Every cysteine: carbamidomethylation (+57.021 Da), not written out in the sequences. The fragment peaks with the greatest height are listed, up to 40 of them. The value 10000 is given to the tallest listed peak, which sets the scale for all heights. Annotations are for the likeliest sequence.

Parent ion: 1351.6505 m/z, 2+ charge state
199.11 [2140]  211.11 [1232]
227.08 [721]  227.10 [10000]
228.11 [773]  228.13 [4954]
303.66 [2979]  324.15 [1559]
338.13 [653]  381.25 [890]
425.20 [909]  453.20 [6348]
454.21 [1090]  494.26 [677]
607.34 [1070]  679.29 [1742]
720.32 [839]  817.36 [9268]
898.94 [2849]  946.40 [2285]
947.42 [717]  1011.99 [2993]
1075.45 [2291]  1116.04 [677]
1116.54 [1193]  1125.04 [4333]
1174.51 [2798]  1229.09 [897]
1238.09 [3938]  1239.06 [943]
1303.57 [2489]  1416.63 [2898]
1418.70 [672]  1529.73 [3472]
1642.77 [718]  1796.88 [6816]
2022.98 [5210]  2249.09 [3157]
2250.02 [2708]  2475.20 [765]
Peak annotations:
720.32 → y_6
817.36 → y_7
946.40 → y_8
1075.45 → y_9
1174.51 → y_10
1303.57 → y_11
1416.63 → y_12
1529.73 → y_13
1796.88 → y_16
898.94 → y_16++
2022.98 → y_18
1011.99 → y_18++
2249.09 → y_20
1125.04 → y_20++
2475.20 → y_22
1238.09 → y_22++
228.13 → b_2
1116.04 → y_20-H2O++
1116.54 → y_20-NH3++
1229.09 → y_22-H2O++
211.11 → b_2-NH3
199.11 → int PE-CO
227.10 → int PE
324.15 → int PEP
453.20 → int PEPE
494.26 → int PEPGL
607.34 → int PEPGLL
679.29 → int PEPEPE
Possible peptides:
- VQPEPEPEPGLLLEVEEPGTEEER, 0.99
Calculated mass: 2701.2970 Da
Mass error: -3.9 ppm
Explained intensity: 87%
Bond coverage: 12 of 23
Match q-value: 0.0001
Observed mass: 2701.286 Da
Order not fixed by the main ion series: V1-Q2, P3-E4, P5-E6, P7-E8, P9-L11, G19-R24

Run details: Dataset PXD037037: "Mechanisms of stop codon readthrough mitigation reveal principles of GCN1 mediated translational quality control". Species in the dataset: Caenorhabditis elegans and Homo sapiens. The proteins had been digested by trypsin. Spectra were recorded on Q Exactive HF using HCD fragmentation.